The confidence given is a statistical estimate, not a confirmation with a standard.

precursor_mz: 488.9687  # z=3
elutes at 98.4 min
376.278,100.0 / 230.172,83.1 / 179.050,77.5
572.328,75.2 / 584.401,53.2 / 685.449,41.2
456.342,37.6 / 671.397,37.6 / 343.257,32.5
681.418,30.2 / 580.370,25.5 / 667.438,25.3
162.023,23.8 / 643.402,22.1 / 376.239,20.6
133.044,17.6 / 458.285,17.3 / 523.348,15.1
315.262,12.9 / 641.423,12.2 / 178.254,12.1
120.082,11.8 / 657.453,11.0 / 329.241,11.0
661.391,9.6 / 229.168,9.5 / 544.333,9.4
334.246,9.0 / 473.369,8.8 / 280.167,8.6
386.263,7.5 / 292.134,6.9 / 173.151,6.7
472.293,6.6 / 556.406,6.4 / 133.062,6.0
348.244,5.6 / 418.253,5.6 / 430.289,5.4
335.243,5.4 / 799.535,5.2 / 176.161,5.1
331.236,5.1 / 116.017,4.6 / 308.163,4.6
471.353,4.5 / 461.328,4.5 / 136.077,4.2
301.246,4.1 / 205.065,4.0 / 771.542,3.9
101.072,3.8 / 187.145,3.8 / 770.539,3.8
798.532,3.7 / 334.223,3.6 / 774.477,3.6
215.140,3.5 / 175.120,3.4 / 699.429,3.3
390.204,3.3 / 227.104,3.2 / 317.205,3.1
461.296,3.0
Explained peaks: 376.278 y1; 523.348 y2; 580.370 y3; 681.418 y4; 329.241 b1; 458.285 b2; 572.328 b3; 671.397 b4; 301.246 a1; 430.289 a2; 544.333 a3; 643.402 a4; 120.082 Imm-F; 230.172 cleaved tag
Sequence: [+229.1629]-VENVLTGFK[+229.1629]
Confidence: 99%
Lower-ranked matches: none close
Molecular formula: C62[13C]8H115N13[15N]2O18 | Calculated mass: 1463.8754 Da | Precursor error: +6.1 ppm | Intensity explained: 44% | Bond coverage: 8 of 8 | Species: Desulfitobacterium hafniense | Neutral mass: 1463.884 Da

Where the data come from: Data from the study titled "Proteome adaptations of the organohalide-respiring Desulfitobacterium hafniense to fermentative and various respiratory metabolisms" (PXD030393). The sample was obtained from Desulfitobacterium hafniense DCB-2. Digest: trypsin. MS2 spectra: HCD, acquired on Orbitrap Fusion Lumos.